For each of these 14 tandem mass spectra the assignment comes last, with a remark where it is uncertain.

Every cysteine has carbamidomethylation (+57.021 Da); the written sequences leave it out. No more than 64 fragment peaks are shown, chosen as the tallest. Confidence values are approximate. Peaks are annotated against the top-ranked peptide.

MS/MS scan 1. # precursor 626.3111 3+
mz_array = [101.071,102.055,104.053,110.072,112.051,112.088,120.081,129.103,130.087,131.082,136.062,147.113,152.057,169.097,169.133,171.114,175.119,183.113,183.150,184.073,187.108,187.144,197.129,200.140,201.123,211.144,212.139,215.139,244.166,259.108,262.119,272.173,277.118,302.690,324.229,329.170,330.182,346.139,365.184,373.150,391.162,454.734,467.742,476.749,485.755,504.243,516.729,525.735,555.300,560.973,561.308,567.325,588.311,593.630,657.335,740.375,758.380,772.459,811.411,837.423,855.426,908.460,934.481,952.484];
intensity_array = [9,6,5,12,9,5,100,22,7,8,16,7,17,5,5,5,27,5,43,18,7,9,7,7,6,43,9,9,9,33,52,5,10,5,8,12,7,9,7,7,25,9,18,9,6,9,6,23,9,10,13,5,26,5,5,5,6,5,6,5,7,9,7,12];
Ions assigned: 120.081: imm. F, 259.108: b2-H2O+, 175.119: y1+, 588.311: y5+, 391.162: b3+, 525.735: y9++, 952.484: y9-H3PO4+, 329.170: y6-H3PO4++, 277.118: b2+, 476.749: y9-H3PO4++, 504.243: b4+, 101.071: imm. Q, 324.229: int(LPI), 855.426: y8-H3PO4+, 373.150: b3-H2O+, 758.380: y7-H3PO4+, 102.055: a1+, 516.729: y9-H2O++, 112.088: imm. R-NH3, 657.335: y6-H3PO4+
Peptide: [Acetyl]-SFNLPILPPTS[Phospho]PTSQR - high
Modifications: acetylation on the N-terminus and phosphorylation on S11; Calculated monoisotopic mass: 1875.9132 Da; Cleavages seen: 6 of 15; Taxon: Neurospora crassa

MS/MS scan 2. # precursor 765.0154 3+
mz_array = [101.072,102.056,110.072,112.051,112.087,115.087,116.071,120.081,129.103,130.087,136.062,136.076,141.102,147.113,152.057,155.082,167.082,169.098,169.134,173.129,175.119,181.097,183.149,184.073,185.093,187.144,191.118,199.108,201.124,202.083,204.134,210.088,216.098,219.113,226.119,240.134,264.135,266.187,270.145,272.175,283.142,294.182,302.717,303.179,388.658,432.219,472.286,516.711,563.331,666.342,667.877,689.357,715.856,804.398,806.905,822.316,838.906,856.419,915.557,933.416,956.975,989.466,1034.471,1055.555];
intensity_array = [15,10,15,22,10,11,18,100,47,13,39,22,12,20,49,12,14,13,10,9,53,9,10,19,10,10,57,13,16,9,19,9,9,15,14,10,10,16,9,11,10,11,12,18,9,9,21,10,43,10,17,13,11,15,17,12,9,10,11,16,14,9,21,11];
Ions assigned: 120.081: imm. F, 191.118: a2+, 175.119: y1+, 184.073: int(GGS-H2O), 219.113: b2+, 804.398: y15++, 822.316: b16-H2O++, 1055.555: y10-CH4SO+, 102.056: imm. E, 112.087: imm. R-NH3, 202.083: int(GGS), 838.906: y16-H3PO4++
Peptide: AFGGSVS[Phospho]SGSRTPENM[Oxidation]SVASLR - low or AFGGSVSSGSRTPENM[Oxidation]S[Phospho]VASLR - very low
Localization is not certain.

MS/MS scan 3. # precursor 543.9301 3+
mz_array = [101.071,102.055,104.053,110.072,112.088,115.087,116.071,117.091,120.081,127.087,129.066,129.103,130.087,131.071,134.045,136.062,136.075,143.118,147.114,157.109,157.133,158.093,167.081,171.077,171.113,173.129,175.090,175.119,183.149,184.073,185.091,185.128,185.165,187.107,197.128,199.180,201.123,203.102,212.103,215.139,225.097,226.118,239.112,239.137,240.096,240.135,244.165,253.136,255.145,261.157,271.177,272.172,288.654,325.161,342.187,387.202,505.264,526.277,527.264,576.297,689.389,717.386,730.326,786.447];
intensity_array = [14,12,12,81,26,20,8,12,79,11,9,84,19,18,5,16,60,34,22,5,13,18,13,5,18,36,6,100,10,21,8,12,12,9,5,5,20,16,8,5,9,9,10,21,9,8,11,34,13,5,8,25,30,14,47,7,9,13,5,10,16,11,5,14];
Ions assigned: 175.119: y1+, 110.072: imm. H, 253.136: b4++, 288.654: b5++, 112.088: imm. R-NH3, 272.172: y2+, 158.093: y1-NH3+, 689.389: b6+, 255.145: y2-NH3+, 104.053: imm. M, 576.297: b5+, 505.264: b4+, 157.109: y1-H2O+, 730.326: y7-H3PO4+
Peptide: RNPHALIGNMSS[Phospho]PR - low or RNPHALIGNMS[Phospho]SPR - very low
Localization is not certain.
Taxon: Neurospora crassa

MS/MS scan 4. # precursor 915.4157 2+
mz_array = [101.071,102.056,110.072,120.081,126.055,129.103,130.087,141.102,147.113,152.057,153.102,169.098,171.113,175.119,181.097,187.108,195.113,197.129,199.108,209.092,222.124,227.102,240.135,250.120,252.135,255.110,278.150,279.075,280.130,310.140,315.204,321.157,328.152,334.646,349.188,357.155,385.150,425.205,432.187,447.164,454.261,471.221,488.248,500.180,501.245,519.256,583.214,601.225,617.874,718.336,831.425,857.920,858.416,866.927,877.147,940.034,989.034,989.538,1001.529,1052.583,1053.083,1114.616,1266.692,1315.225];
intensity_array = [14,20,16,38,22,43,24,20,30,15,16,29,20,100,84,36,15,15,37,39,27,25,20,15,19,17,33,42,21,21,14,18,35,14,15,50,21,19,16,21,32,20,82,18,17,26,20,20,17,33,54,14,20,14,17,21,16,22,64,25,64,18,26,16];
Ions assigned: 175.119: y1+, 488.248: y4+, 1001.529: y9+, 831.425: y7+, 120.081: imm. F, 328.152: int(TEP), 718.336: y6+, 310.140: int(TEP-H2O), 102.056: imm. E, 471.221: y4-NH3+, 1114.616: y10+, 255.110: b3-H2O+, 101.071: a1+
Peptide: QGSFDT[Phospho]LGILTEPTDR - low or QGS[Phospho]FDTLGILTEPTDR - low
Localization is not certain.
Taxon: Neurospora crassa

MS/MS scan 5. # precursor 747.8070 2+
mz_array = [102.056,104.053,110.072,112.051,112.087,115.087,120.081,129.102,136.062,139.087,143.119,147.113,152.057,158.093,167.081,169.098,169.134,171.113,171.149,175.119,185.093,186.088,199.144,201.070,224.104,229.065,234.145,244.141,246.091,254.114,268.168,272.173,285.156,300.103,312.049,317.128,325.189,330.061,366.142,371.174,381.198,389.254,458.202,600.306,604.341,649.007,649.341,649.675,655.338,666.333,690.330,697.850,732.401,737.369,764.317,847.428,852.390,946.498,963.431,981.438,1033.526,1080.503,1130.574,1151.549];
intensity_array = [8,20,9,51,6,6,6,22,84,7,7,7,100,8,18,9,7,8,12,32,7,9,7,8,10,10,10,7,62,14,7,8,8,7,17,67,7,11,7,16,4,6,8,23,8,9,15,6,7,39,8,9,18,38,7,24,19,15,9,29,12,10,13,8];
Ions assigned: 317.128: b3+, 246.091: b2+, 666.333: y6-H3PO4+, 737.369: y7-H3PO4+, 175.119: y1+, 981.438: y9-H3PO4+, 104.053: imm. M, 852.390: y8-H3PO4+, 229.065: b2-NH3+, 1080.503: y10-H3PO4+, 110.072: imm. H, 1151.549: y11-H3PO4+, 102.056: imm. E, 158.093: y1-NH3+, 285.156: int(NAV), 300.103: b3-NH3+, 764.317: y6+, 244.141: y2-H3PO4+, 112.087: imm. R-NH3, 381.198: y3-H3PO4+
Peptide: MNAVEDAPTSHS[Phospho]R - fairly high
Modifications: phosphorylation on S12; Calculated monoisotopic mass: 1493.5970 Da; Cleavages seen: 4 of 12; Taxon: Neurospora crassa

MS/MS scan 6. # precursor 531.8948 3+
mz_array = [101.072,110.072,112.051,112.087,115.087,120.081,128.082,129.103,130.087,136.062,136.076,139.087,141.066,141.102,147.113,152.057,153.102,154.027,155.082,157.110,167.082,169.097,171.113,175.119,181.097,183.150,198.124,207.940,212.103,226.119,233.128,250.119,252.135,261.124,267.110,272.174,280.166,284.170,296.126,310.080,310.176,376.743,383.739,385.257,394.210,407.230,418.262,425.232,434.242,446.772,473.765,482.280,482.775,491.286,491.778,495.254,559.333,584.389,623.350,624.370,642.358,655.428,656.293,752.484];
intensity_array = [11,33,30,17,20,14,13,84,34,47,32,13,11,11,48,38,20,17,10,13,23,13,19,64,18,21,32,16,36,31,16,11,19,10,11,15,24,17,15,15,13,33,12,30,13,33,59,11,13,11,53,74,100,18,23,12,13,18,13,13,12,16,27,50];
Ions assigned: 129.103: y1-H2O+, 147.113: y1+, 130.087: y1-NH3+, 110.072: imm. H, 181.097: b2-H3PO4+, 284.170: y2+, 154.027: a1+, 623.350: y5+, 495.254: b5-H3PO4+
Peptide: T[Phospho]PLSNPNS[Phospho]PIEHK - medium or T[Phospho]PLS[Phospho]NPNSPIEHK - very low
Localization is not certain.
Taxon: Neurospora crassa

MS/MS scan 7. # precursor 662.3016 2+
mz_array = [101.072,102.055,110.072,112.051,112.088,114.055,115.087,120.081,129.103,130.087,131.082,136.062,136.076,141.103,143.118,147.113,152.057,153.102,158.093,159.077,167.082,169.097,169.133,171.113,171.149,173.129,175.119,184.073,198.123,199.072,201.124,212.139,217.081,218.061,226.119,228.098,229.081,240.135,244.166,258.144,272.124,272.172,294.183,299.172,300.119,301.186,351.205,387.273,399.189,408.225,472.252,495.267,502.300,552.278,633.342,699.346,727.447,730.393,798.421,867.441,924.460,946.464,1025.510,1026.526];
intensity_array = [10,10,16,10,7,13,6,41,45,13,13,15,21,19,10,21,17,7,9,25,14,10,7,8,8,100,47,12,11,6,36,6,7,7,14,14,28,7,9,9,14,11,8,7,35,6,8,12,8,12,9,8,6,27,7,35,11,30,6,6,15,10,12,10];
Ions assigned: 173.129: a2+, 129.103: y1-H2O+, 120.081: imm. F, 201.124: b2+, 699.346: y7+, 552.278: y6+, 147.113: y1+, 924.460: y10-H3PO4+, 130.087: y1-NH3+, 1025.510: y11-H3PO4+, 408.225: y4+, 294.183: y2+, 351.205: y3+, 867.441: y9-H3PO4+, 798.421: y8+
Peptide: SLTGS[Phospho]VFGSGGFK - fairly high
Modifications: phosphorylation on S5; Calculated monoisotopic mass: 1322.5908 Da; Cleavages seen: 8 of 12; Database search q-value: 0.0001; Taxon: Neurospora crassa

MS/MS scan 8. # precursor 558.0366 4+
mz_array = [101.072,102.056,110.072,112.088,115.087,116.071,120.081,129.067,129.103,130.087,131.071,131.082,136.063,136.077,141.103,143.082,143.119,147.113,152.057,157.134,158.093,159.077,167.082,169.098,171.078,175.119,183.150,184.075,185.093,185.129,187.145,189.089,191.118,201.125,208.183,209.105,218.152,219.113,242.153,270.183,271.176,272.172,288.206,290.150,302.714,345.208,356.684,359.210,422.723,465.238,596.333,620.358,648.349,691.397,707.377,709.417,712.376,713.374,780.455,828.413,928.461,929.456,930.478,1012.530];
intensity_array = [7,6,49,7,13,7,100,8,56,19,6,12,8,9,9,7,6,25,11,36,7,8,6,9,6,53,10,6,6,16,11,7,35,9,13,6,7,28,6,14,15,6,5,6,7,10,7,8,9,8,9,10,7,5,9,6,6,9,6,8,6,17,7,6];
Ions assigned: 120.081: imm. F, 129.103: y1-H2O+, 110.072: imm. H, 191.118: a2+, 219.113: b2+, 147.113: y1+, 130.087: y1-NH3+, 707.377: y6+, 422.723: y7++, 112.088: imm. R-NH3, 290.150: b3+, 1012.530: y9+
Peptide: FAAPSRPLS[Phospho]PLPAHALFNDK - medium or FAAPS[Phospho]RPLSPLPAHALFNDK - very low
Localization is not certain.
Taxon: Neurospora crassa

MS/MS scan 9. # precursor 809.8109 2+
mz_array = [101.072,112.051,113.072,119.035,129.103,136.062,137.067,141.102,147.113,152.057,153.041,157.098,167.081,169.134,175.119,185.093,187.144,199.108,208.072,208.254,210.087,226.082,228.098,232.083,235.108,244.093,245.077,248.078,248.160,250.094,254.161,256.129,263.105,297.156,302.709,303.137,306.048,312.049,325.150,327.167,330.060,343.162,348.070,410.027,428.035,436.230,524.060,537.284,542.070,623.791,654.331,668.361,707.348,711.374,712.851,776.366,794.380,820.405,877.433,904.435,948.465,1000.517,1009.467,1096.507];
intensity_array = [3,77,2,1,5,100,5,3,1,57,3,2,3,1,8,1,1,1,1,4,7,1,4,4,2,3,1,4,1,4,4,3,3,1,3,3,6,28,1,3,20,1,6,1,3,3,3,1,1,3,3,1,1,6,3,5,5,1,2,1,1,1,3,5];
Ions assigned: 175.119: y1+, 794.380: y8-H3PO4+, 1096.507: y11-H3PO4+, 228.098: b3-H3PO4+, 327.167: b4-H3PO4+, 101.072: imm. Q, 1009.467: y10-H3PO4+, 436.230: y4+, 537.284: y5+, 707.348: y7-H3PO4+
Peptide: ASS[Phospho]VSSQSS[Phospho]TTGGFR - very low or AS[Phospho]SVSSQSS[Phospho]TTGGFR - very low or ASS[Phospho]VSSQSST[Phospho]TGGFR - very low or ASS[Phospho]VSSQS[Phospho]STTGGFR - very low
Localization is not certain.

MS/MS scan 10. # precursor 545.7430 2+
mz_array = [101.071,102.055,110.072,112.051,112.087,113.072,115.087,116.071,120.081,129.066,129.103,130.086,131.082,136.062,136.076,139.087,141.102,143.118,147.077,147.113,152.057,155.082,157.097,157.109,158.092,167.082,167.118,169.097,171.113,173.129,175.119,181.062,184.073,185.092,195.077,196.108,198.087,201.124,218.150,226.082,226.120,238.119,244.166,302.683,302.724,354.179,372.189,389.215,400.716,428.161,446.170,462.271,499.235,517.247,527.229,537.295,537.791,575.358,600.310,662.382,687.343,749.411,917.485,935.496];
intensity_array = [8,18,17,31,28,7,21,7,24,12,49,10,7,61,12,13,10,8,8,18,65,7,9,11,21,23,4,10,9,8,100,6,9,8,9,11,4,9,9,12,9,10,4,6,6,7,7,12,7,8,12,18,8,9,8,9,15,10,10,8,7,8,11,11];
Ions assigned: 175.119: y1+, 112.087: imm. R-NH3, 158.092: y1-NH3+, 462.271: y4+, 157.109: y1-H2O+, 575.358: y5+, 749.411: y7+, 662.382: y6+
Peptide: SS[Phospho]SSSLSSLR - low or S[Phospho]SSSSLSSLR - very low or SSS[Phospho]SSLSSLR - very low
Localization is not certain.
Taxon: Neurospora crassa

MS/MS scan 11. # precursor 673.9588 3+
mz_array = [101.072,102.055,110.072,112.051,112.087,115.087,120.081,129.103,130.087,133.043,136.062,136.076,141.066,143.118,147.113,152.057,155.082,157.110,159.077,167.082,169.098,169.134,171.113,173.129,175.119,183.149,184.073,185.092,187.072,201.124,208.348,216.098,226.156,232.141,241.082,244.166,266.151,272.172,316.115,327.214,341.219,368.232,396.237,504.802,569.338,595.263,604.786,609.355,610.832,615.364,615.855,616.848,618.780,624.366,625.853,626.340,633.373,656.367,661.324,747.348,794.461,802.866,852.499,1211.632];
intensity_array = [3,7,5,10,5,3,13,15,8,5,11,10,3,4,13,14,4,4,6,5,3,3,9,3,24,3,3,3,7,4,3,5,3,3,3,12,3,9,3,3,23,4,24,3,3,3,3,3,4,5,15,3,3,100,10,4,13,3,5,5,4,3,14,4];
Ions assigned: 129.103: y1-H2O+, 147.113: y1+, 136.076: imm. Y, 171.113: b2+, 130.087: y1-NH3+, 102.055: imm. E, 747.348: y14-H3PO4++, 661.324: y12-H3PO4++, 112.087: imm. R-NH3, 794.461: y7+, 143.118: a2+, 604.786: y11-H3PO4++
Peptide: IGEEGDIS[Phospho]DDDTGRYGIK - fairly high
Modifications: phosphorylation on S8; Calculated monoisotopic mass: 2018.8470 Da; Cleavages seen: 3 of 17; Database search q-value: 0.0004; Taxon: Neurospora crassa

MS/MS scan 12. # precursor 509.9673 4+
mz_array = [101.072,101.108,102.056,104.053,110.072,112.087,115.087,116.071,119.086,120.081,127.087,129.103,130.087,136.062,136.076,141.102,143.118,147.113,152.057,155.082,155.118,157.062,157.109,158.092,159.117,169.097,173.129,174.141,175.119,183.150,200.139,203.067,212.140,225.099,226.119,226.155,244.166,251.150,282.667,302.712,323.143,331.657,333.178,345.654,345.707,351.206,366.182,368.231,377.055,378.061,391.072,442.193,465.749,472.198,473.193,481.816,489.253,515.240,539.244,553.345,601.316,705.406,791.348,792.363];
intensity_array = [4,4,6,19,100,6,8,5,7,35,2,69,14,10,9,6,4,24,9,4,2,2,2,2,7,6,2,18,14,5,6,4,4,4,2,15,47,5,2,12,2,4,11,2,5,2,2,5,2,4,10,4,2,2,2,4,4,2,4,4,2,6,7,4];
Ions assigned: 110.072: imm. H, 129.103: y1-H2O+, 244.166: y2+, 147.113: y1+, 104.053: imm. M, 226.155: y2-H2O+, 130.087: y1-NH3+, 791.348: y9+, 200.139: b2+, 368.231: b4-H3PO4+, 489.253: y5+, 101.108: a1+, 345.654: b6++, 473.193: b15+++
Peptide: KAS[Phospho]VSHSSMGGHGGGMGGMPK - low or KASVS[Phospho]HSSMGGHGGGMGGMPK - very low or KASVSHSS[Phospho]MGGHGGGMGGMPK - very low or KASVSHS[Phospho]SMGGHGGGMGGMPK - very low
Localization is not certain.
Taxon: Neurospora crassa

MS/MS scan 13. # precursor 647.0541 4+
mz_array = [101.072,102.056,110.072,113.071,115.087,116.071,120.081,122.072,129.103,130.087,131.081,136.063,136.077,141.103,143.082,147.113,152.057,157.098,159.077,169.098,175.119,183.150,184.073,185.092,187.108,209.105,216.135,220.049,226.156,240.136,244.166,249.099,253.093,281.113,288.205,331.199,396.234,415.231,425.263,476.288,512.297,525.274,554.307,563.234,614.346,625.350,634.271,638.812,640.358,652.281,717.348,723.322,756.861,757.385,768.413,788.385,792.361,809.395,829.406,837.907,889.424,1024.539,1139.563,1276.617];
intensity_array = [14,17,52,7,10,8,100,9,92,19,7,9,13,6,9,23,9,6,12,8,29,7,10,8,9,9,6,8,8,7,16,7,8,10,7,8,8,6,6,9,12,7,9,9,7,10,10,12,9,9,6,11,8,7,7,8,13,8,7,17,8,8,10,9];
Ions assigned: 110.072: imm. H, 175.119: y1+, 837.907: y15++, 101.072: imm. Q, 638.812: y10++, 512.297: y4+, 723.322: b7+, 634.271: b6-H2O+, 1139.563: y9+, 625.350: b7-H3PO4+, 563.234: b5-H2O+, 640.358: y5+, 652.281: b6+, 1276.617: y10+, 554.307: b6-H3PO4+, 1024.539: y8+, 809.395: y14++, 396.234: b4-H3PO4+, 768.413: y6+, 288.205: y2+, 829.406: y15-NH3++, 425.263: y3+
Peptide: GRS[Phospho]LSAASTGGGQVHDQQQQSHIR - fairly high
Modifications: phosphorylation on S3; Calculated monoisotopic mass: 2584.1892 Da; Cleavages seen: 13 of 23; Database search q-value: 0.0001; Taxon: Neurospora crassa

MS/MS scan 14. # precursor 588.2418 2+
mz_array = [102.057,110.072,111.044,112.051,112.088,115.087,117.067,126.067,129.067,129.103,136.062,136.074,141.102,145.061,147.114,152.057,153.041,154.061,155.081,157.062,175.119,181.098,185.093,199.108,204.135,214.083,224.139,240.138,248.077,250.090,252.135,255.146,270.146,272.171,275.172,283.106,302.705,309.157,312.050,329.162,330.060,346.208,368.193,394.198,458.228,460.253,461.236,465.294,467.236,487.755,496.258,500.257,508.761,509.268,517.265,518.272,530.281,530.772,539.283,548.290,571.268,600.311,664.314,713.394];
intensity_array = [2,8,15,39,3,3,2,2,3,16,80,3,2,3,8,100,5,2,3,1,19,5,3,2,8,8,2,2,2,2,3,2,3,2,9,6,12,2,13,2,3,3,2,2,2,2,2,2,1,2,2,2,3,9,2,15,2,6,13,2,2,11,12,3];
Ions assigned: 129.103: y1-H2O+, 664.314: y7+, 600.311: y7-CH4SO+, 275.172: y3+, 204.135: y2+, 214.083: b3-H2O+, 147.114: y1+, 346.208: y4+, 145.061: b2+, 713.394: y8-CH4SO+, 117.067: a2+, 460.253: y5+
Peptide: SGSS[Phospho]LGM[Oxidation]NAAGK - low or SGS[Phospho]SLGM[Oxidation]NAAGK - very low
Localization is not certain.
Taxon: Neurospora crassa

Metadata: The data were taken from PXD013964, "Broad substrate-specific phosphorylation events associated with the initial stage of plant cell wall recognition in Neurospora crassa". Sample origin: Neurospora crassa. Protease: trypsin. The instrument used was Q Exactive.